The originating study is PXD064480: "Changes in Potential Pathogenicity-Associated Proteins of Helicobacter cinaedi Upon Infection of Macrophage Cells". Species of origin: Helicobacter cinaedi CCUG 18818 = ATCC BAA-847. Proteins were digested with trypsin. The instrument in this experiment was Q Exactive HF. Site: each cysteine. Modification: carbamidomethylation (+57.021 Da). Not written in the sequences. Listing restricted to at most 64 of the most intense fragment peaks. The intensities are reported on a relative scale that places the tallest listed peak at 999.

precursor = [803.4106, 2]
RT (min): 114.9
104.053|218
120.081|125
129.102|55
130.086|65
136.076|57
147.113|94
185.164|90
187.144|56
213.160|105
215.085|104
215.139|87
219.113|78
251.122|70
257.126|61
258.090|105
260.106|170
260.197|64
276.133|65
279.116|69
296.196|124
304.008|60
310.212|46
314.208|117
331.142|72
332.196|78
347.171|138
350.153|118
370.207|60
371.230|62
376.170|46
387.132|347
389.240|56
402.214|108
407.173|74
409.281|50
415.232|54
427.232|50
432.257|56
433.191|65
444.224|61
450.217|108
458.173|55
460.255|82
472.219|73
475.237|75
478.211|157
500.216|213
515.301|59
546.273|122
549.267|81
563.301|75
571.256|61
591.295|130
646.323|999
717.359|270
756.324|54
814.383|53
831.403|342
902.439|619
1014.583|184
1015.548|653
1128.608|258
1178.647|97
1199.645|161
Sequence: GAMFALLANAPCEIK
Est. probability: 99%
Modified residues: only the fixed ones; Formula: C71H116N18O20S2; Calculated mass: 1604.8055 Da; Mass error: +0.7 ppm; Explained intensity: 64%; Bonds covered: 12 of 14; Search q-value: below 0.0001; Protein: 3-phosphoshikimate 1-carboxyvinyltransferase (aroA, A0AAI8MMA3); Protein's organism: Helicobacter cinaedi; Measured neutral mass: 1604.807 Da
Interpreted peaks:
147.113 → y1
260.197 → y2
389.240 → y3
549.267 → y4
646.323 → y5
717.359 → y6
831.403 → y7
902.439 → y8
1128.608 → y10
1199.645 → y11
260.106 → b3
407.173 → b4
478.211 → b5
591.295 → b6
129.102 → y1-18
130.086 → y1-17
371.230 → y3-18
814.383 → y7-17
450.217 → a5
563.301 → a6
219.113 → internal FA
251.122 → internal MF-28
257.126 → internal ANA
258.090 → internal PC
279.116 → internal MF
332.196 → internal FAL
350.153 → internal AMF
370.207 → internal LANA
387.132 → internal PCE
458.173 → internal APCE
500.216 → internal PCEI
104.053 → imm. M
120.081 → imm. F